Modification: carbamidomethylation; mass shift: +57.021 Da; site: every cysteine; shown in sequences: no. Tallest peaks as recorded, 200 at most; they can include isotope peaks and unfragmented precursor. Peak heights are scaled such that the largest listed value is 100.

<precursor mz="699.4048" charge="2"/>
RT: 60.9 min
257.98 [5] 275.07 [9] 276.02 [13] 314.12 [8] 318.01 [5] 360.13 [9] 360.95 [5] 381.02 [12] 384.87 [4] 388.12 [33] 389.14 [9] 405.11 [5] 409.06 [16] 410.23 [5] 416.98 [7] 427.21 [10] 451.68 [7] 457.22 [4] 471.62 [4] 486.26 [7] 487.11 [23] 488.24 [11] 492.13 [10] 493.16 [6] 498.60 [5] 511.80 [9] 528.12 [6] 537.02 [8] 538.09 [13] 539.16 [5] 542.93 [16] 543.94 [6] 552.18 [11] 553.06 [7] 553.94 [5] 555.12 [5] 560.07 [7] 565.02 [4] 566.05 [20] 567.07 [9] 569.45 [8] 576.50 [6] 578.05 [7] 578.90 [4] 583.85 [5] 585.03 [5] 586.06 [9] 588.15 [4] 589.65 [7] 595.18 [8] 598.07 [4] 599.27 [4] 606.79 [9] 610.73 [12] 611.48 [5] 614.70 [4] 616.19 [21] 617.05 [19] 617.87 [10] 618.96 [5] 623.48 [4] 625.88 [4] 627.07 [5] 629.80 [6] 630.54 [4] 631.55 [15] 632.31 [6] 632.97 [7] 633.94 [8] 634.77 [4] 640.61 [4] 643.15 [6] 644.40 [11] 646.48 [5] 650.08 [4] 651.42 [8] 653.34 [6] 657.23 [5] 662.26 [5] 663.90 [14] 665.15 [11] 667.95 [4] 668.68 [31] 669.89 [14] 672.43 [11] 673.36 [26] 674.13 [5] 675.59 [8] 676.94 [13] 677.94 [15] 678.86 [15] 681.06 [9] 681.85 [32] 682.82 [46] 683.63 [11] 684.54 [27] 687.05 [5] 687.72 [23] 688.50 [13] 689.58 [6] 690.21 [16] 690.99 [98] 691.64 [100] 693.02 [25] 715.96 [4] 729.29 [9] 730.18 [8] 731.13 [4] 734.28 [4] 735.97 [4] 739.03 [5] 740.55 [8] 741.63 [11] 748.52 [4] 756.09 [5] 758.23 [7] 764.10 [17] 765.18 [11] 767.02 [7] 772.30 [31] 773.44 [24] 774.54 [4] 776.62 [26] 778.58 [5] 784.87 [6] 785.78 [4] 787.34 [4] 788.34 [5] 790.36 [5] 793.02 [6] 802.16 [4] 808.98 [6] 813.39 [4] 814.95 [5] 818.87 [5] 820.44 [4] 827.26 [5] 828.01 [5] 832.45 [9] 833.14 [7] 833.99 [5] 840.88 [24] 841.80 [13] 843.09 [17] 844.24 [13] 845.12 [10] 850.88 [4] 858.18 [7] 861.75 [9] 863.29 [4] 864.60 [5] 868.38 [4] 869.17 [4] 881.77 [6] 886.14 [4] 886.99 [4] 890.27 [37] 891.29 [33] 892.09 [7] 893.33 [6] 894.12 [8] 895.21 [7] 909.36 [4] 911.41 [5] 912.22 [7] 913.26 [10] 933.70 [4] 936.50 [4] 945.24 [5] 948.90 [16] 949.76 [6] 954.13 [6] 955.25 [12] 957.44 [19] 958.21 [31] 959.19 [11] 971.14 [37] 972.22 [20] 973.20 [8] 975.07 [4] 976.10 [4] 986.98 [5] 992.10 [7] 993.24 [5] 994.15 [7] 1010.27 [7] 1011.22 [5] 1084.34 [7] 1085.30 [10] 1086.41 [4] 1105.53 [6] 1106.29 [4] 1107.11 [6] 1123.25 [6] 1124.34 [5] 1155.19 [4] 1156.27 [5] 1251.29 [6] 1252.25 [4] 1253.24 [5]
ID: ELAIQNLEVLQK
Chance of being right: 0.99
Other candidates: none close
Matched intensity: 13%; Bonds covered: 8 of 11; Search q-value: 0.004; Measured neutral mass: 1396.795 Da; Residues whose order the peaks leave open: E1-A3, Q11-K12
Ion assignments: 275.07 (y2+); 388.12 (y3+); 487.11 (y4+); 616.19 (y5+); 729.29 (y6+); 971.14 (y8+); 542.93 (y9++); 314.12 (b3+); 427.21 (b4+); 555.12 (b5+); 911.41 (b8+); 409.06 (b4-H2O+); 537.02 (b5-H2O+); 538.09 (b5-NH3+); 690.21 (p-H2O++); 389.14 (y3+ iso1); 410.23 (b4-H2O+ iso1); 539.16 (b5-NH3+ iso1); 972.22 (y8+ iso1)

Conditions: Protease used: trypsin. Ions fragmented via CID. Fragment m/z values are accurate only to about 0.5.